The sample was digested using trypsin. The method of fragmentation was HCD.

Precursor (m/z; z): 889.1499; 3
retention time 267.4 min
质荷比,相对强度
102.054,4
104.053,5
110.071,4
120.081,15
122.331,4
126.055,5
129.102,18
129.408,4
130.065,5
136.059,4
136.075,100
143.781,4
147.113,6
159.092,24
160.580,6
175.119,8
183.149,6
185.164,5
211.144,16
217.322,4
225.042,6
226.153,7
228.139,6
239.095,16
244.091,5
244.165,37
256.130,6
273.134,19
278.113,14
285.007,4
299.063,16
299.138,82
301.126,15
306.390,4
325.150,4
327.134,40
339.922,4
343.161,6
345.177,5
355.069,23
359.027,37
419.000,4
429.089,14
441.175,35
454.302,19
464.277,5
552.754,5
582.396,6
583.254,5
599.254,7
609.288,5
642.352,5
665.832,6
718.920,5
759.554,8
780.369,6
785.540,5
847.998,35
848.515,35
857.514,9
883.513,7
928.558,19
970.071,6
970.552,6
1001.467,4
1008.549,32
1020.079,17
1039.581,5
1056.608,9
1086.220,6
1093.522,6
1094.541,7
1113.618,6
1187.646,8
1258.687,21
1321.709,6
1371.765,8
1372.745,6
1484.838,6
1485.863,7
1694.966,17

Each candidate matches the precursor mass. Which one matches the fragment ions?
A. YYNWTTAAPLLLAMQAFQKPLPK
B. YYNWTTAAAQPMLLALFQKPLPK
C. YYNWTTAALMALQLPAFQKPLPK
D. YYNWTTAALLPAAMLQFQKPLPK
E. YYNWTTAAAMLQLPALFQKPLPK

A = YYNWTTAAPLLLAMQAFQKPLPK. The counts of b and y ions that match are 16 for A, 10 for B, 11 for C, 11 for D and 10 for E.

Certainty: very high
Fragment assignments: y1 at 147.113; y2 at 244.165; y4 at 454.302; y5 at 582.396; y7 at 857.514; y8 at 928.558; y9 at 1056.608; y10 at 1187.646; y11 at 1258.687; y12 at 1371.765; y13 at 1484.838; y15 at 1694.966; y15++ at 847.998; y16++ at 883.513; y19++ at 1020.079; b2 at 327.134; b3 at 441.175; y1-H2O at 129.102; y2-H2O at 226.153; y9-NH3 at 1039.581; a2 at 299.138; int PL-CO at 183.149; int PL at 211.144; int NW-CO at 273.134; int YN at 278.113; int NW at 301.126; immonium M at 104.053; immonium F at 120.081; immonium Y at 136.075; immonium W at 159.092